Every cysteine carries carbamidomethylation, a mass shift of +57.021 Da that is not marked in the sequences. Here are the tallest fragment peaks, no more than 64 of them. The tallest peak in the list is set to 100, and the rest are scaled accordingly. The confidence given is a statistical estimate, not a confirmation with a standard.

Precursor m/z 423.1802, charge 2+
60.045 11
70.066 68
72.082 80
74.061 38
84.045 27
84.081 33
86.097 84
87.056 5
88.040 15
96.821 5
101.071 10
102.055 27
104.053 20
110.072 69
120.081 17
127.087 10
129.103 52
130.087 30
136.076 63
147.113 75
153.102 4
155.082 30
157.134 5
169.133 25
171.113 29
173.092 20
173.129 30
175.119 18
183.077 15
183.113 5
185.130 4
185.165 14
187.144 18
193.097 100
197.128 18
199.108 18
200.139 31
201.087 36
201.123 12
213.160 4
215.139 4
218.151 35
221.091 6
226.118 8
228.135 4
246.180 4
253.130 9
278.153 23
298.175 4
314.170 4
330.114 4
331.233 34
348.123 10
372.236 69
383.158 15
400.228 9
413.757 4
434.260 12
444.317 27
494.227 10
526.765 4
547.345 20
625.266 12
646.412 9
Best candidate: GYMTDMK [95%]
PTMs: none
Formula: C35H56N8O12S2
Intensity explained: 32%
Backbone bonds with an ion: 4 of 6
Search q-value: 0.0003
Protein's organism: Escherichia coli
Neutral mass: 844.346 Da
Order not shown by the fragments: G1-Y2, T4-D5
Peak annotations: 74.06 is T immonium, 84.08 is K-NH3 immonium, 88.04 is D immonium, 104.05 is M immonium, 129.10 is y(1)-H2O, 130.09 is y(1)-NH3, 136.08 is Y immonium, 147.11 is y(1), 193.10 is a(2), 221.09 is b(2), 278.15 is y(2), 330.11 is int(MTD-H2O), 348.12 is int(MTD), 494.23 is y(4), 625.27 is y(5)
Probable co-eluting peptide: TPVLTSVK [z=2] - 199.11 is b(2), 246.18 is y(2), 298.18 is b(3), 434.26 is y(4), 547.35 is y(5), 646.41 is y(6)

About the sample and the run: Organism of origin: Escherichia coli. Experimental condition: strain: K-12; material: cell pellet; medium: M9 minimal medium with glucose. Enzymatic digestion was performed using trypsin. Measured on Q Exactive Plus (HCD).